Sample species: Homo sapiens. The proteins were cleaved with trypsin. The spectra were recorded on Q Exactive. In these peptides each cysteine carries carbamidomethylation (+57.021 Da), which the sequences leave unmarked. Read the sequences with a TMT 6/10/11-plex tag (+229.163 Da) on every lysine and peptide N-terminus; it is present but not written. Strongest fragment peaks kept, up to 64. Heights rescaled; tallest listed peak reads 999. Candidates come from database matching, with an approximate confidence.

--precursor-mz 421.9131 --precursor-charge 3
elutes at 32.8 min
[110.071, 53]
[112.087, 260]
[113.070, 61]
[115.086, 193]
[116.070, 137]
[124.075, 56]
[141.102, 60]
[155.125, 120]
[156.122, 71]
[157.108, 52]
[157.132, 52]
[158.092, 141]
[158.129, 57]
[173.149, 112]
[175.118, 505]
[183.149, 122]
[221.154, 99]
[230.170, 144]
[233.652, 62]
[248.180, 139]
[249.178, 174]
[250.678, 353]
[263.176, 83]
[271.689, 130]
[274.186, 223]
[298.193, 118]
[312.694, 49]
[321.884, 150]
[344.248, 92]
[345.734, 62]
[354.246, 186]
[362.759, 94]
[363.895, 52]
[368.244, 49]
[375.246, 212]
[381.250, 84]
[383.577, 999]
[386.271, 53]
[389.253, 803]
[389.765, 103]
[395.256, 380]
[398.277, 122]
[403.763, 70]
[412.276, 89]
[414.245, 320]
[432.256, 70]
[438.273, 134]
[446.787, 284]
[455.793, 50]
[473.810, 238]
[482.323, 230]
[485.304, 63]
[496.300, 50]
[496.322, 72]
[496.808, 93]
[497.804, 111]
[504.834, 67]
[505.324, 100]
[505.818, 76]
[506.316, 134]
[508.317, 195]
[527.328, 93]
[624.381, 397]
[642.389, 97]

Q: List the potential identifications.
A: RRPIAS[+79.9663]VR
Estimated probability: 0.99
Lower-ranked matches: none

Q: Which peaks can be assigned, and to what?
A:
parent-H3PO4(3+) 389.253
y1 175.118
y6-H3PO4 624.381
y4-H3PO4 414.245
b6-H3PO4(2+) 446.787
immonium R-NH3 112.087
y2 274.186
whole tag 230.170
y1-NH3 158.092
b2(2+) 271.689
y5-H3PO4 527.328
b5(2+) 412.276
b2-NH3(2+) 263.176
b7-H3PO4(2+) 496.322
b5-NH3(2+) 403.763
b1 386.271
y1-H2O 157.108
b4-NH3(2+) 368.244
y6-H3PO4(2+) 312.694